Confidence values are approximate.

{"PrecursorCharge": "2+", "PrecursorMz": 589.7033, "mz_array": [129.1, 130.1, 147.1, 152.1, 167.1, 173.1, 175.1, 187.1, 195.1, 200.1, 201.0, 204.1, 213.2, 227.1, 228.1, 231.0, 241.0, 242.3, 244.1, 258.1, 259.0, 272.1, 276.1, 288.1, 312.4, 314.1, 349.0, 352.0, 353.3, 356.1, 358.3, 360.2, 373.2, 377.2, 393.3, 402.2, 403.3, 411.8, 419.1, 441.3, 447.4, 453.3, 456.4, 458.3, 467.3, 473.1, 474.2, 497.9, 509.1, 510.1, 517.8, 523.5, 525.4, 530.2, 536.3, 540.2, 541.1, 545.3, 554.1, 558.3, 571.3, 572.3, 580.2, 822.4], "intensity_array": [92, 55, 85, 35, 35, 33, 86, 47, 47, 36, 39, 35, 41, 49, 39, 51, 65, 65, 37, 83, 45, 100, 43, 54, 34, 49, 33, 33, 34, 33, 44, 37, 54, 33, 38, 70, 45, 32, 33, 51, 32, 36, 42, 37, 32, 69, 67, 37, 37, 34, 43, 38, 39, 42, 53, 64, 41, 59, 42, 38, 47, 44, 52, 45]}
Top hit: EEGNDYDT(+79.97)R (0.99)
Modifications: phosphorylation on T8
Chemical formula: C43H64N13O24P
Share of listed intensity explained: 17%
Cleavages seen: 3 of 8
Protein match: YTH domain-containing protein 1 (Ythdc1, E9Q5K9)
Residues: 260-268
Neutral mass: 1177.392 Da
Residues whose order the peaks leave open: E1-D5, Y6-D7
What each peak is:
175.1,y1
356.1,y2
545.3,b5
258.1,y2-H3PO4
373.2,y3-H3PO4
536.3,y4-H3PO4
822.4,y7-H3PO4
231.0,a2
288.1,a3

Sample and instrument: Biological source: Mus musculus. Mass spectrometer used: Orbitrap Fusion Lumos. Fragment masses are of low resolution, good to about 0.5 m/z.